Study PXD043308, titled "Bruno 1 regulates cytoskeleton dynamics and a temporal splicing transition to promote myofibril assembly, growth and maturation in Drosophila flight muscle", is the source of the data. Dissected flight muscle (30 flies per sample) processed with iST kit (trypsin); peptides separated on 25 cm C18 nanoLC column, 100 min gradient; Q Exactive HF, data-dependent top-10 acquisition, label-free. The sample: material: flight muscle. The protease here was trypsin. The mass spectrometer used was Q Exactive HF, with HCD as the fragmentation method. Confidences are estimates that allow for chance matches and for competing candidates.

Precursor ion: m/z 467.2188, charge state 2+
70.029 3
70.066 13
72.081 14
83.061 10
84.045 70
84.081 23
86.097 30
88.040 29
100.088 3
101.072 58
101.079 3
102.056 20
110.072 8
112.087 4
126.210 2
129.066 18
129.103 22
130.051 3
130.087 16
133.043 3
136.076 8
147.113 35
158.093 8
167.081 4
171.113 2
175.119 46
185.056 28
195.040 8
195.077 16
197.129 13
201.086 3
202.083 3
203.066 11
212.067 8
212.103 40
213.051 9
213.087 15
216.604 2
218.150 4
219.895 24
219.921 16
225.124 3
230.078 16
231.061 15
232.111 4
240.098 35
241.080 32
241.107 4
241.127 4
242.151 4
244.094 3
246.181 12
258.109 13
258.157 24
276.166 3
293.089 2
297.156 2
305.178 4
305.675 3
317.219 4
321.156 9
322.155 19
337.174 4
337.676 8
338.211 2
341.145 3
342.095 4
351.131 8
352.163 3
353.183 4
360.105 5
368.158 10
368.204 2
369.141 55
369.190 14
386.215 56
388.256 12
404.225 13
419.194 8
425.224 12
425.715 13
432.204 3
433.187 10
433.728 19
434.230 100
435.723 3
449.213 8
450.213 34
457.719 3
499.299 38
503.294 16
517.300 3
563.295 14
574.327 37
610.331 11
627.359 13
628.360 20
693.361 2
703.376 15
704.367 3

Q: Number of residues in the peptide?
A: It contains 8 residues.

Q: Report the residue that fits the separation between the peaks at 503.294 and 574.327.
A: Difference 71.033, in line with alanine (A) (residue mass 71.037).

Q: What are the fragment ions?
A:
mz,ion
175.119,y1
276.166,y2
404.225,y3
503.294,y4
574.327,y5
703.376,y6
231.061,b2
360.105,b3
158.093,y1-NH3
258.157,y2-H2O
386.215,y3-H2O
213.051,b2-H2O
342.095,b3-H2O
88.040,a1
203.066,a2
72.081,V immonium
84.045,E-H2O immonium
101.072,Q immonium
102.056,E immonium
112.087,R-NH3 immonium

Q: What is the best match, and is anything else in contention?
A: DDEAVQTR
Estimated probability: 0.99
Other candidates: none close

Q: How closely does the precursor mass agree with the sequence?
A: A theoretical m/z of 467.2172 puts the error at +3.3 ppm.

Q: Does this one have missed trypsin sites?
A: No site was missed.

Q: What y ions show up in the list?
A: y1, y2, y3, y4, y5 and y6.

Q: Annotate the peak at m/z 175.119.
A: The peak at m/z 175.119 belongs to y1, i.e. the last residue (R), charge 1+.